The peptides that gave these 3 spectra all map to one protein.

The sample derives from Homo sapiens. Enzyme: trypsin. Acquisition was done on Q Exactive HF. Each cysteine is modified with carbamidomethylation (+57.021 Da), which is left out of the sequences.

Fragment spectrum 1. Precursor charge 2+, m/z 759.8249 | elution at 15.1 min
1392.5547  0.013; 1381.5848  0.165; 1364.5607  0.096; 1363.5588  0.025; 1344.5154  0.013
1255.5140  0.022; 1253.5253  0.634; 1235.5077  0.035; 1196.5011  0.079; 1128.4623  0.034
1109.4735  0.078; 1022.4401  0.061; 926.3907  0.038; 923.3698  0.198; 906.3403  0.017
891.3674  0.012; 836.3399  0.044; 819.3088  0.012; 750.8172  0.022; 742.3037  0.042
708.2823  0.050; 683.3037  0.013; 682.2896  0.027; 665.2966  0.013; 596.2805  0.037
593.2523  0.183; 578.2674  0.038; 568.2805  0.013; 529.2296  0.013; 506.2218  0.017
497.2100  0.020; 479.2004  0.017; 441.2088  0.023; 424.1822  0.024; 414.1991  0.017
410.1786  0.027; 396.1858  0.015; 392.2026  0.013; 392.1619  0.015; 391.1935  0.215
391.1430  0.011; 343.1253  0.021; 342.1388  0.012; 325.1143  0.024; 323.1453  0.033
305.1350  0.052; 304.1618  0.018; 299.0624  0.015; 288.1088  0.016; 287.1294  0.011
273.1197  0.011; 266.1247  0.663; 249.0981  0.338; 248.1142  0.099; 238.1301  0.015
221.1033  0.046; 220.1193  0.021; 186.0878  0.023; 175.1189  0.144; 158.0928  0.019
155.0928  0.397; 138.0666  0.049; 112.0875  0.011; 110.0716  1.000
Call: HQGSSVSQDSDSER
Confidence in the match: very high, 99%
Peaks accounted for: 110.0716 [Imm-H], 112.0875 [Imm-R-NH3], 158.0928 [y1-NH3+], 175.1189 [y1+], 186.0878 [int QG], 238.1301 [a2+], 248.1142 [b2-H2O+], 249.0981 [b2-NH3+], 266.1247 [b2+], 273.1197 [int QGS], 304.1618 [y2+], 305.1350 [b3-H2O+], 323.1453 [b3+], 391.1935 [y3+], 410.1786 [b4+], 479.2004 [b5-H2O+], 497.2100 [b5+], 506.2218 [y4+], 568.2805 [a6+], 578.2674 [b6-H2O+], 593.2523 [y5+], 596.2805 [b6+], 665.2966 [b7-H2O+], 682.2896 [y13-H2O++], 683.3037 [b7+], 708.2823 [y6+], 750.8172 [parent-H2O++], 819.3088 [y7-NH3+], 836.3399 [y7+], 906.3403 [y8-NH3+], 923.3698 [y8+], 926.3907 [b9+], 1022.4401 [y9+], 1109.4735 [y10+], 1128.4623 [b11+], 1196.5011 [y11+], 1235.5077 [y12-H2O+], 1253.5253 [y12+], 1364.5607 [y13-NH3+], 1381.5848 [y13+]

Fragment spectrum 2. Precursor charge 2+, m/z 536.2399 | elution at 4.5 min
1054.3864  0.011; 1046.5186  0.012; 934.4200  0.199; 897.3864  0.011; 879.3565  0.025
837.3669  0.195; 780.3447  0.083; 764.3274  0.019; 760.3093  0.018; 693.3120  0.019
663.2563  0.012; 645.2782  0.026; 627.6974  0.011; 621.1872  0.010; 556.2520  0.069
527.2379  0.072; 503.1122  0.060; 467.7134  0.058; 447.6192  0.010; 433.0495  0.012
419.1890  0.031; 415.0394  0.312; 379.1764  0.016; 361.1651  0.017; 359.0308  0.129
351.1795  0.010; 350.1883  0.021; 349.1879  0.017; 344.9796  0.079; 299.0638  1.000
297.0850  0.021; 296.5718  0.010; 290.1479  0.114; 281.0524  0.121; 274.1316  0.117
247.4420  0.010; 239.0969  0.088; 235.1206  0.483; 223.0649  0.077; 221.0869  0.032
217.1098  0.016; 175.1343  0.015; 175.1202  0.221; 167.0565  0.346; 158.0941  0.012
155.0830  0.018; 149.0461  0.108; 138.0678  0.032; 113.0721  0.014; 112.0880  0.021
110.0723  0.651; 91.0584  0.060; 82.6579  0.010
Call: HPGSHHEDR
Confidence in the match: very high, 99%
Peaks accounted for: 110.0723 [Imm-H], 112.0880 [Imm-R-NH3], 155.0830 [int PG], 158.0941 [y1-NH3+], 175.1202 [y1+], 217.1098 [b2-H2O+], 235.1206 [b2+], 274.1316 [b3-H2O+], 290.1479 [y2+], 351.1795 [a4+], 361.1651 [b4-H2O+], 379.1764 [b4+], 419.1890 [y3+], 467.7134 [y8++], 527.2379 [parent-H2O++], 556.2520 [y4+], 645.2782 [int PGSHHE], 693.3120 [y5+], 764.3274 [b7-H2O+], 780.3447 [y6+], 837.3669 [y7+], 879.3565 [b8-H2O+], 934.4200 [y8+]

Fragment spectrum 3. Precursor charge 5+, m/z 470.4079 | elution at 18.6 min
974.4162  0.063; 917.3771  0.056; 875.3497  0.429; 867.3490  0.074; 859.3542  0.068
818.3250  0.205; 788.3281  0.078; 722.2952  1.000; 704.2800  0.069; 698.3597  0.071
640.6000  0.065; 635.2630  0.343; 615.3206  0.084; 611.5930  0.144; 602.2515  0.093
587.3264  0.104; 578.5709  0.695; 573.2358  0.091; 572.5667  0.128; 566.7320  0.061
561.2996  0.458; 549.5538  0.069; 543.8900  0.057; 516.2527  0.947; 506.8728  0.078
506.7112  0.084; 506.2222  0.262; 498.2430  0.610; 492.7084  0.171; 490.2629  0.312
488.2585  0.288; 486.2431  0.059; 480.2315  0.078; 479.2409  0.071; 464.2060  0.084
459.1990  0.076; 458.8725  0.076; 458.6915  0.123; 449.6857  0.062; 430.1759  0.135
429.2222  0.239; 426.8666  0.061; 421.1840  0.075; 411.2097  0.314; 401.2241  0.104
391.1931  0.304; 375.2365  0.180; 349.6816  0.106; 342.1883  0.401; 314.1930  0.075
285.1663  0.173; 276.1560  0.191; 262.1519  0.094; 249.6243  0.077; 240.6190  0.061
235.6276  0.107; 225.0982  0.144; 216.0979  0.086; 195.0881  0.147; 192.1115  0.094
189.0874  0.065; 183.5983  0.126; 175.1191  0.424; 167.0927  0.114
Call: RQGSSVSQDRDSEGHSEDSER
Confidence in the match: very high, 99%
Peaks accounted for: 167.0927 [int GH-CO], 175.1191 [y1+], 195.0881 [int GH], 216.0979 [int SQ], 225.0982 [int HS], 249.6243 [b5-H2O++], 285.1663 [b2+], 314.1930 [a3+], 342.1883 [b3+], 391.1931 [y3+], 401.2241 [a4+], 411.2097 [b4-H2O+], 429.2222 [b4+], 430.1759 [y7++], 449.6857 [y8-H2O++], 458.6915 [y8++], 488.2585 [a5+], 498.2430 [b5-H2O+], 506.2222 [y4+], 506.8728 [y13+++], 516.2527 [b5+], 549.5538 [y14+++], 566.7320 [y10++], 578.5709 [y15+++], 587.3264 [a6+], 611.5930 [y16+++], 615.3206 [b6+], 635.2630 [y5+], 640.6000 [y17+++], 704.2800 [y6-H2O+], 722.2952 [y6+], 859.3542 [y7+], 867.3490 [y15++]

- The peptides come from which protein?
  Filaggrin (FLG, P20930).